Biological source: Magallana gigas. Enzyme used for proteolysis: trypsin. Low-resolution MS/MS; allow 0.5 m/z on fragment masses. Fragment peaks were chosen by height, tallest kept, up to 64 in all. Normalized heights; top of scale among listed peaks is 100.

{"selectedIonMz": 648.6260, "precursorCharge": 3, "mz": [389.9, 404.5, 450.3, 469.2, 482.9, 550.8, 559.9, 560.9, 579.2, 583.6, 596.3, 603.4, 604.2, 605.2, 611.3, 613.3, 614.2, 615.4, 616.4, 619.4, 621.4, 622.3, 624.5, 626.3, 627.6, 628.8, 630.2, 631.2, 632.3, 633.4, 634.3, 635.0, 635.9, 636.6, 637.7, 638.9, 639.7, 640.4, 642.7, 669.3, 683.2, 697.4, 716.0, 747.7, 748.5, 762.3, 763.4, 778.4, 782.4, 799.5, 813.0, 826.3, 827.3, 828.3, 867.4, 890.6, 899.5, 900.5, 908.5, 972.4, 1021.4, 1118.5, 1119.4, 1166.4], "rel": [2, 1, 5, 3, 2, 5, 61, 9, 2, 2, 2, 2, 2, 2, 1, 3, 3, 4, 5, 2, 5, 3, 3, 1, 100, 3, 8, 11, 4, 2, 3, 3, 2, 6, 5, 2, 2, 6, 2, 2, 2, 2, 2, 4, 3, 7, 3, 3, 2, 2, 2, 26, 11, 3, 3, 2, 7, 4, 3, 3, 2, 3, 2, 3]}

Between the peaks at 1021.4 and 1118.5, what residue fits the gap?
The spacing of 97.1 matches proline (P), whose residue mass is 97.1.

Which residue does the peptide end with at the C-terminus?
That is lysine (K).

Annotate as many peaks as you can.
y7+: 778.4
y10+: 1021.4
y11+: 1118.5
y11++: 559.9
b4+: 596.3
b5+: 697.4
b6+: 826.3
b10+: 1166.4
b12++: 683.2
b16++: 899.5
b6+ iso1: 827.3
y11+ iso1: 1119.4

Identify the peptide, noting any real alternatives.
{"YREM[Oxidation]TEPGGEKAESSEK": "very strong"}

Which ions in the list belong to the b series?
b4, b5, b6, b10, b12 and b16.

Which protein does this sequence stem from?
Arb2 domain-containing protein (CGI_10003651, K1R8U3), residues 398 to 414; number of other genes with the same peptide: 1.